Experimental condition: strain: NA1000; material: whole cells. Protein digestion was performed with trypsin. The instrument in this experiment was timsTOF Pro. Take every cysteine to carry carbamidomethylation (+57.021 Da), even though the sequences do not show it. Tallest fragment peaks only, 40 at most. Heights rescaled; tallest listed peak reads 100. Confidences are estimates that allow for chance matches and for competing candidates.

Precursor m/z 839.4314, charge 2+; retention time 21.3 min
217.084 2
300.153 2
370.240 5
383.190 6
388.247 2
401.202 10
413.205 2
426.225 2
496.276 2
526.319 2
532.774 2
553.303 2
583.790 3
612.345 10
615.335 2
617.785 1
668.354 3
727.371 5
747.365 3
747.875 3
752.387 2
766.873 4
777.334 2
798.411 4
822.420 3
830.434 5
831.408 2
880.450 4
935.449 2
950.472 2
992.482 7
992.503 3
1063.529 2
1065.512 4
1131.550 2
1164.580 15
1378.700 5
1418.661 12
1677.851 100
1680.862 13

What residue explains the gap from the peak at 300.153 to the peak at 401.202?
Peak-to-peak difference 101.049; matches threonine (T), residue mass 101.048.

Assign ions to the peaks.
612.345 y5+, 727.371 y6+ +D, 798.411 y7+ +A, 992.482 y9+ +GH, 1063.529 y10+ +A, 1164.580 y11+ +T, 1378.700 y13+ +TI, 747.365 y14++ +D, 300.153 b3+ +AID, 401.202 b4+ +T, 615.335 b6+ +IT, 880.450 b9+ +AGH, 1418.661 b14+, 383.190 b4-H2O+, 496.276 b5-H2O+, 668.354 b7-H2O+, 830.434 precursor-H2O++, 1677.851 precursor+

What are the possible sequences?
  AIDTITAGHADSHQLK, 99%

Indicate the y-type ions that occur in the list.
y5, y6, y7, y9, y10, y11, y13 and y14.